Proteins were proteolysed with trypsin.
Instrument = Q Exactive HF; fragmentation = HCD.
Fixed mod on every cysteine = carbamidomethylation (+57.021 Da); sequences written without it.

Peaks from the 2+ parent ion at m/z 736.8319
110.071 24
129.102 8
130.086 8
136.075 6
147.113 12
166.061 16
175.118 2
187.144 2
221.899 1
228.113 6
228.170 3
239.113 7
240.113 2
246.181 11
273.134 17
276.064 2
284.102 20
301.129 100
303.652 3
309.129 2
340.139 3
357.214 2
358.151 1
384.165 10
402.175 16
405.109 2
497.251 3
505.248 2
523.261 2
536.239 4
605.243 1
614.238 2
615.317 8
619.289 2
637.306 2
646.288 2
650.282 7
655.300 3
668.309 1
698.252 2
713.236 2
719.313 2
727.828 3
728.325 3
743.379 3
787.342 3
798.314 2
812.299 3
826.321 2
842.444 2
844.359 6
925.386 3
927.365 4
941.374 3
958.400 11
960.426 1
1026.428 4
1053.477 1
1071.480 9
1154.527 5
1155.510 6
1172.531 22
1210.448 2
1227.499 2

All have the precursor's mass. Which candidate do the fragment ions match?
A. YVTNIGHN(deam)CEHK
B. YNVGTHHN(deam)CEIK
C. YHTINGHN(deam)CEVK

Option C. Ion matches (b and y): 2 for A, 2 for B and 14 for C.

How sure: 85%
Peaks accounted for: 147.113 = y1+; 246.181 = y2+; 650.282 = y5+; 787.342 = y6+; 844.359 = y7+; 958.400 = y8+; 1071.480 = y9+; 536.239 = y9++; 1172.531 = y10+; 655.300 = y11++; 301.129 = b2+; 402.175 = b3+; 1227.499 = b10+; 614.238 = b10++; 129.102 = y1-H2O+; 130.086 = y1-NH3+; 228.170 = y2-H2O+; 357.214 = y3-H2O+; 941.374 = y8-NH3+; 1053.477 = y9-H2O+; 1154.527 = y10-H2O+; 1155.510 = y10-NH3+; 646.288 = y11-H2O++; 384.165 = b3-H2O+; 497.251 = b4-H2O+; 668.309 = b6-H2O+; 1210.448 = b10-NH3+; 605.243 = b10-H2O++; 273.134 = a2+; 727.828 = precursor-H2O++; 728.325 = precursor-NH3++; 239.113 = internal-HT; 276.064 = internal-N(deam)C; 309.129 = internal-NGH; 405.109 = internal-N(deam)CE; 110.071 = imm H; 136.075 = imm Y